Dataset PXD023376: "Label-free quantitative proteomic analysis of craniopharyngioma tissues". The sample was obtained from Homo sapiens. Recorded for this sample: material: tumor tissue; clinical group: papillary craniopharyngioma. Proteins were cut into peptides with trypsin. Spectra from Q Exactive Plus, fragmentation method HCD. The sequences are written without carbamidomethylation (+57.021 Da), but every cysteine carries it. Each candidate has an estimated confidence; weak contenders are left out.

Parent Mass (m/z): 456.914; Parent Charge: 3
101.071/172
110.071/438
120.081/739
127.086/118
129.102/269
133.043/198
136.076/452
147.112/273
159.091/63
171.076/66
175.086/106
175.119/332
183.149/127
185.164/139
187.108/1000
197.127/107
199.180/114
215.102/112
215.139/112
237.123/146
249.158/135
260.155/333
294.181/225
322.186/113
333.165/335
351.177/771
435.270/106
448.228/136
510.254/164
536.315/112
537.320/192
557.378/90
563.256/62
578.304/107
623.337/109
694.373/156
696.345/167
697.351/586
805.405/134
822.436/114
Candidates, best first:
- HVNPVQALSEFK | 0.99
Molecular formula: C62H97N17O18
From protein: Catenin alpha-1 (CTNNA1, P35221)
Protein positions: 890-901
Organism: Homo sapiens
Residues the ladder does not order: H1-N3, S9-E10
Peak identities: 101.071 [imm Q], 110.071 [imm H], 120.081 [imm F], 129.102 [y1-18], 147.112 [y1], 294.181 [y2], 333.165 [b3-18], 351.177 [b3], 448.228 [b4], 510.254 [y4], 623.337 [y5], 694.373 [y6], 805.405 [y7-17], 822.436 [y7]